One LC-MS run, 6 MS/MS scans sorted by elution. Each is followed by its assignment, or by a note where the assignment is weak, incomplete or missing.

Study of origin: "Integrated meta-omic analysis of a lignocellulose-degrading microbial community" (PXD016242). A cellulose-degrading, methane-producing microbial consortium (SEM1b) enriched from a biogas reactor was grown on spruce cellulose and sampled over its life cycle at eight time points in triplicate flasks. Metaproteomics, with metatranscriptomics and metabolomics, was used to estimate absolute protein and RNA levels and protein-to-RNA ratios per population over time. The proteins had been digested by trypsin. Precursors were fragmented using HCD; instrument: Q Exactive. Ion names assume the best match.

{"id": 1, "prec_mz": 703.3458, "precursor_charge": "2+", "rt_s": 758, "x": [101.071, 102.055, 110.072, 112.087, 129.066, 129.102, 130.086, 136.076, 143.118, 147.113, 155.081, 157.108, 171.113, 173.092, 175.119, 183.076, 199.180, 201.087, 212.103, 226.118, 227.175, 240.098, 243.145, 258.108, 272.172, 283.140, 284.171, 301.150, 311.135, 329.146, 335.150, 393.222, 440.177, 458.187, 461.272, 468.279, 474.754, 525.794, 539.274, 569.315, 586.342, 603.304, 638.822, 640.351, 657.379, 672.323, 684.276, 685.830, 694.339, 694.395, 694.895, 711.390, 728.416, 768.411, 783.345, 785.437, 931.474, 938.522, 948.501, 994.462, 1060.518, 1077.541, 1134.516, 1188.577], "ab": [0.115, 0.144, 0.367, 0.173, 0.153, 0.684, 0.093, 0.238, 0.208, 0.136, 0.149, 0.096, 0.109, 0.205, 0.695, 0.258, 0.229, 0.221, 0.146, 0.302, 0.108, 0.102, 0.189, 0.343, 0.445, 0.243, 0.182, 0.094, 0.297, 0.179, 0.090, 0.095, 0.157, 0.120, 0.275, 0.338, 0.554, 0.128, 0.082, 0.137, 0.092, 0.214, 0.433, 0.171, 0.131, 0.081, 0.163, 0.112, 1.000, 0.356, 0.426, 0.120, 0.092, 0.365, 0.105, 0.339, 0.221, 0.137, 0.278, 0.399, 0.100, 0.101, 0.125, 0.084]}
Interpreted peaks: none
Assignment: no reliable match

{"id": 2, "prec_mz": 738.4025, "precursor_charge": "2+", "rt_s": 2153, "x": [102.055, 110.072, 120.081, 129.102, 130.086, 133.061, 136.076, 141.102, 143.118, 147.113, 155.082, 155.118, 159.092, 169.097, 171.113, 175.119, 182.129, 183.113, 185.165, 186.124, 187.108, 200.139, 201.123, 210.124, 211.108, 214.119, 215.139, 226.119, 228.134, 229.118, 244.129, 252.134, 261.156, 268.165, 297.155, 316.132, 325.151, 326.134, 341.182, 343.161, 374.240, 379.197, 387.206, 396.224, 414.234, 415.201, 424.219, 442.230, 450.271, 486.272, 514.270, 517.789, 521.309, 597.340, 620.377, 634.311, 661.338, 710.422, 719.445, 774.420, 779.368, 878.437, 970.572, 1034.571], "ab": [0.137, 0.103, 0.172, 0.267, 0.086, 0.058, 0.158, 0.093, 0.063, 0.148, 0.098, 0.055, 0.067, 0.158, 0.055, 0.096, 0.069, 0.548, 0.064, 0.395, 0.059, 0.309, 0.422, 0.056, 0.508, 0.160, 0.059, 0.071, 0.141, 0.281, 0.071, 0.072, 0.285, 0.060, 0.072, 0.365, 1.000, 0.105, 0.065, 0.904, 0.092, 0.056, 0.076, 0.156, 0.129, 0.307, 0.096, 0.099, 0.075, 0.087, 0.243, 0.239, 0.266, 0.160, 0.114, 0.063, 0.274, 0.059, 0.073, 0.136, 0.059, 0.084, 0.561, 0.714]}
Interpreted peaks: 102.055 [a1]; 120.081 [F immonium]; 129.102 [y1-H2O]; 130.086 [y1-NH3]; 141.102 [internal PA-CO]; 147.113 [y1]; 169.097 [internal PA]; 186.124 [internal VN-CO]; 200.139 [internal IN-CO]; 201.123 [a2]; 211.108 [b2-H2O]; 214.119 [internal VN]; 228.134 [internal IN]; 229.118 [b2]; 244.129 [y2-NH3]; 261.156 [y2]; 268.165 [internal VPA]; 316.132 [internal PAM(ox)]; 325.151 [b3-H2O]; 326.134 [b3-NH3]; 343.161 [b3]; 374.240 [y3]; 414.234 [a4]; 415.201 [internal VPAM(ox)]; 424.219 [b4-H2O]; 442.230 [b4]; 514.270 [internal PAM(ox)VV]; 517.789 [y9++]; 521.309 [y4]; 620.377 [y5]; 661.338 [internal PAM(ox)VVF]; 719.445 [y6]; 970.572 [y9-CH4SO]; 1034.571 [y9]
Assignment: Q(deam)VNVPAM(ox)VVFINK
Certainty: moderate, 65%
Other possibilities: QVN(deam)VPAM(ox)VVFINK, very low, 35%
The peaks do not settle the modification site.

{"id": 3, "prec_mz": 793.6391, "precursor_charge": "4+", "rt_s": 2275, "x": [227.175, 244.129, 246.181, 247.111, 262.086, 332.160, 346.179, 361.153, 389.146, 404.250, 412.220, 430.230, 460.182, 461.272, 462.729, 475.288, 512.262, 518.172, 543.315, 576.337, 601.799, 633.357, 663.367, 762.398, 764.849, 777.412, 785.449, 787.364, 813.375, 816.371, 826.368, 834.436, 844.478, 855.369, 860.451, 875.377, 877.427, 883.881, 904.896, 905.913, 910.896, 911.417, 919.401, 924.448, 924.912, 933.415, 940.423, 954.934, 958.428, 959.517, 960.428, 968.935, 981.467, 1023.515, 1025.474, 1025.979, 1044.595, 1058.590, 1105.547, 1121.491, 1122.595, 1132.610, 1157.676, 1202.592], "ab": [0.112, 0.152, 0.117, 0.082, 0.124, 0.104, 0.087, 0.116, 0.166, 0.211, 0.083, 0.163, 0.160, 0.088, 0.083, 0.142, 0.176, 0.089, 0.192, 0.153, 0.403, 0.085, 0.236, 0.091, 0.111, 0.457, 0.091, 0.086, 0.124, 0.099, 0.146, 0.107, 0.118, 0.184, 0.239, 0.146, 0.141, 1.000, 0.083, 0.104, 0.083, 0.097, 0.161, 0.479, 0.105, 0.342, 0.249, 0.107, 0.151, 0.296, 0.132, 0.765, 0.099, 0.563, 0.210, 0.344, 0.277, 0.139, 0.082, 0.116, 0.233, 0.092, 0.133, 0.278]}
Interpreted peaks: 246.181 [y2]; 247.111 [internal VM(ox)]; 262.086 [internal M(ox)N]; 332.160 [b2-NH3]; 346.179 [internal VVM(ox)]; 361.153 [internal VM(ox)N]; 404.250 [y4]; 462.729 [y9++]; 475.288 [y5]; 512.262 [y10++]; 576.337 [y6]; 663.367 [y7]; 777.412 [y8]; 826.368 [b13++]; 860.451 [y9-CH4SO]; 875.377 [b14-NH3++]; 883.881 [b14++]; 924.448 [y9]; 924.912 [b15-NH3++]; 933.415 [b15++]; 940.423 [b7-H2O]; 958.428 [b7]; 959.517 [y10-CH4SO]; 960.428 [b16-NH3++]; 968.935 [b16++]; 1023.515 [y10]; 1025.474 [b17++]; 1025.979 [b17++ isotope]; 1058.590 [y11-CH4SO]; 1105.547 [y11-NH3]; 1121.491 [b8]; 1122.595 [y11]
Assignment: (cam)-KYGFFEEYKTDDADVAIVVM(ox)NSTAGTVK
Certainty: low, 40%
Other possibilities: K(cam)YGFFEEYKTDDADVAIVVM(ox)NSTAGTVK, very low, 20%; KYGFFE(cam)EYKTDDADVAIVVM(ox)NSTAGTVK, very low, 5%; KYGFFEE(cam)YKTDDADVAIVVM(ox)NSTAGTVK, very low, 5%
The peaks do not settle the modification site.

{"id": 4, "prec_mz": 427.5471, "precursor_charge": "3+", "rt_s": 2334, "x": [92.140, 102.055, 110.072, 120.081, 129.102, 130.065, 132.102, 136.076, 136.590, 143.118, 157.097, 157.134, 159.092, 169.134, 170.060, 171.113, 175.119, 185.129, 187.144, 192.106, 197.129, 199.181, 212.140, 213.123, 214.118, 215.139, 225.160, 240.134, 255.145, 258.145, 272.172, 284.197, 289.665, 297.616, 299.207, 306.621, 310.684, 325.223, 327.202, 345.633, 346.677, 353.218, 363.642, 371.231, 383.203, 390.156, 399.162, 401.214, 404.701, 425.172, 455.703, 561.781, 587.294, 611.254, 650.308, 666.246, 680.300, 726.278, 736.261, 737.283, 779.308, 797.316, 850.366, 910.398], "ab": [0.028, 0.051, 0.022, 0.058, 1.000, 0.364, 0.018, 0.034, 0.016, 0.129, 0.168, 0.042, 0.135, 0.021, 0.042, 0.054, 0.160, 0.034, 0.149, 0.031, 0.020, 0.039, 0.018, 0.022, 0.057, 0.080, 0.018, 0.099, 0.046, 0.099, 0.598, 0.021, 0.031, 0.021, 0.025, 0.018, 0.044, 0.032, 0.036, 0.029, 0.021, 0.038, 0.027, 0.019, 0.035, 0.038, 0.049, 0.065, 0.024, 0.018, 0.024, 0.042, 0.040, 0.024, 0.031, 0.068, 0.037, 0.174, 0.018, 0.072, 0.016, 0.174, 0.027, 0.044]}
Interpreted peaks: 102.055 [E immonium]; 129.102 [a2]; 136.590 [y2++]; 157.097 [b2]; 157.134 [internal IA-CO]; 159.092 [W immonium]; 175.119 [y1]; 185.129 [internal IA]; 187.144 [internal TL-CO]; 192.106 [y3-H2O++]; 197.129 [internal TL-H2O]; 215.139 [internal TL]; 240.134 [b3-H2O]; 255.145 [y2-NH3]; 258.145 [b3]; 272.172 [y2]; 353.218 [b4-H2O]; 363.642 [y5++]; 371.231 [b4]; 383.203 [y3-H2O]; 390.156 [y6-H2O++]; 399.162 [y6++]; 401.214 [y3]; 455.703 [y7++]; 587.294 [y4]; 726.278 [y5]; 779.308 [y6-H2O]; 797.316 [y6]; 910.398 [y7]
Assignment: GVTLIADWEPR plus an aluminium ion in place of three protons (+23.958 Da), site not determined
Certainty: high, 90%
Other possibilities: -

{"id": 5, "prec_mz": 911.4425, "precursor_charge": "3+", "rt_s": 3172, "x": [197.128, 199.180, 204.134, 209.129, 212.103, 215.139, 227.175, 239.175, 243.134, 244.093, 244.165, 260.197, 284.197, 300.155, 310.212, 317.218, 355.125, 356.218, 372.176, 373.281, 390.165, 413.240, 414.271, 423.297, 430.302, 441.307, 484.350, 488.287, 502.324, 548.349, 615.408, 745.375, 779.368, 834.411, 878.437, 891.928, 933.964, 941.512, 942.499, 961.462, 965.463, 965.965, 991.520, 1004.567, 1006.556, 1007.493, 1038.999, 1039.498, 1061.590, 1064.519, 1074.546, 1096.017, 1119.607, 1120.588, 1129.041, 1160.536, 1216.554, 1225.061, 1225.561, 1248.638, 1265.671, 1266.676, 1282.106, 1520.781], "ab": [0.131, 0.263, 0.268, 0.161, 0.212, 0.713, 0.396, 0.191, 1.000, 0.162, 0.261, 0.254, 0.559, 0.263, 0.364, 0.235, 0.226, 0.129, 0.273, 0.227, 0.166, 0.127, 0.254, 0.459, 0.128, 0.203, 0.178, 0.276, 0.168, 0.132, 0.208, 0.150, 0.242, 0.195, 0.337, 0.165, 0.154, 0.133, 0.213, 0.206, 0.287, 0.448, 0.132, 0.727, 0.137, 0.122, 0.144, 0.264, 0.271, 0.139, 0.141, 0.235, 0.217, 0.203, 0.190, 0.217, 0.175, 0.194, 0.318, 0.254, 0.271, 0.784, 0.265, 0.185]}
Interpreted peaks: 260.197 [y2]; 284.197 [b3]; 356.218 [internal ILE]; 372.176 [internal LEE]; 373.281 [y3]; 390.165 [internal PYE]; 413.240 [b4]; 502.324 [y4]; 615.408 [y5]; 745.375 [internal PYELEL]; 834.411 [y13++]; 891.928 [y14++]; 965.463 [y15++]; 965.965 [y15++ isotope]; 1004.567 [y8]; 1038.999 [y16++]; 1039.498 [y16++ isotope]; 1096.017 [y17++]; 1160.536 [y18++]; 1216.554 [y19-NH3++]; 1225.061 [y19++]; 1225.561 [y19++ isotope]; 1248.638 [y10]; 1520.781 [y12]
Assignment: GILEENFFDM(ox)SK(cam)EDPYELELLK
Certainty: moderate, 70%
Other possibilities: -

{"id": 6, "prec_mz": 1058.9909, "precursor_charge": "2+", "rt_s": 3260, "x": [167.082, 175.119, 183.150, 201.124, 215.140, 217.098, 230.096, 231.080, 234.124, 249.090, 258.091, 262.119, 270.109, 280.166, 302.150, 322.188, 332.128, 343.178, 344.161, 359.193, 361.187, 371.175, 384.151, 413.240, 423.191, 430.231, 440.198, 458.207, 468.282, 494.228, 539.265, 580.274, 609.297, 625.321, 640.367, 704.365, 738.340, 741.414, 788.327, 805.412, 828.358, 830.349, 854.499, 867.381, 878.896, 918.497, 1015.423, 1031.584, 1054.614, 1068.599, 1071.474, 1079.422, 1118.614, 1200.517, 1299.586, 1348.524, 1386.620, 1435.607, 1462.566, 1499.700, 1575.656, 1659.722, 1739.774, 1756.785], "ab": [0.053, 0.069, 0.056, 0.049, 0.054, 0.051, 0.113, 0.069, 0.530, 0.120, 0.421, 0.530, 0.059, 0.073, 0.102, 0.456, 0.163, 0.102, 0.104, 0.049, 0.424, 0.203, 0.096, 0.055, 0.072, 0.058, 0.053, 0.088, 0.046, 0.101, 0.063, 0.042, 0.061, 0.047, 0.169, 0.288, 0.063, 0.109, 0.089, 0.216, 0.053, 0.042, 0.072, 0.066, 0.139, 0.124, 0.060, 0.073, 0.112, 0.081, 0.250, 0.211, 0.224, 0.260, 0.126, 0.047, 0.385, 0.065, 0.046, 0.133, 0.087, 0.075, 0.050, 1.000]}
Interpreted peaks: none
Assignment: unassigned